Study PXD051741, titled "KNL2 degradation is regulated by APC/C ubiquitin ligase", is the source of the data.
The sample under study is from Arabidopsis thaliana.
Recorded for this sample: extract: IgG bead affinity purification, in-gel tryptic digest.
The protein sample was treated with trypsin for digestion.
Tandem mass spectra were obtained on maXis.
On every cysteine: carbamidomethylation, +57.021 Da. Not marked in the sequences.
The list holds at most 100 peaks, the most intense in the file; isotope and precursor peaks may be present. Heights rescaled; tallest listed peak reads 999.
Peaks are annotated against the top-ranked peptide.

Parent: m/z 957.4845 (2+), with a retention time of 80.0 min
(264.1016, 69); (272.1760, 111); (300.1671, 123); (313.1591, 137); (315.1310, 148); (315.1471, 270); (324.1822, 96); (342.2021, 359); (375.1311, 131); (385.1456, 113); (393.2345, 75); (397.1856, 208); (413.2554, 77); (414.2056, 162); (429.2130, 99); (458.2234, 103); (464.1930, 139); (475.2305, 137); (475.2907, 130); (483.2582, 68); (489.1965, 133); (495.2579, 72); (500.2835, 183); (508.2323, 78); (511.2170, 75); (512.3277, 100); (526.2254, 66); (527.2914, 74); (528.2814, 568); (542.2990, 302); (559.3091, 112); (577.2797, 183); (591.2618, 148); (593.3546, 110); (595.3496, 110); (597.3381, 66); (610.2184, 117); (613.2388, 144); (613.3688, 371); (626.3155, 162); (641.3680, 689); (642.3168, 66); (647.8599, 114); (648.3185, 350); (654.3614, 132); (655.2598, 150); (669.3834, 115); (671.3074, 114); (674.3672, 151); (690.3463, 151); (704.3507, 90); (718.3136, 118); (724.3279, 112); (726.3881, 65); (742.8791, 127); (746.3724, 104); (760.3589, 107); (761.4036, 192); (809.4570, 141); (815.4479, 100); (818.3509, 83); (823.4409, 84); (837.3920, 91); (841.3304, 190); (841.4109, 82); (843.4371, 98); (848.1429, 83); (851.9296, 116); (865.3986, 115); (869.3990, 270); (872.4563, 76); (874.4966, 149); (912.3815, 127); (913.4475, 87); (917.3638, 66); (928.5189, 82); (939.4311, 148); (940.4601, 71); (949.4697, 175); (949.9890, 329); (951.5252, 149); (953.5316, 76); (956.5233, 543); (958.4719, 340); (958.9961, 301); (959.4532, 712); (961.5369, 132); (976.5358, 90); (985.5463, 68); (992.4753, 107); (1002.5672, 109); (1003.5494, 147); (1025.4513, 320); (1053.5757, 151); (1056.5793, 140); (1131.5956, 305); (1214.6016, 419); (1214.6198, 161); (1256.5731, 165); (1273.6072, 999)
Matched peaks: y(13) = 1273.6072, b(3) = 342.2021, b(4) = 528.2814, b(5) = 641.3680, b(7) = 809.4570, b(9) = 1053.5757, y(3)-18 = 315.1310, y(13)-17 = 1256.5731, a(4) = 500.2835, a(5) = 613.3688, internal LWL = 413.2554, internal ELW = 429.2130, internal ELWL = 542.2990
Peptide matches:
- VELWLPAFPAAVSEANEA [90%]
Modified residues: none
Molecular formula: C89H132N20O27
Theoretical neutral mass: 1912.9571 Da
Intensity explained: 25%
Backbone bonds with an ion: 5 of 17
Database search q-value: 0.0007
Residues the ladder does not order: V1-L3, P6-A7, F8-P9, A10-A18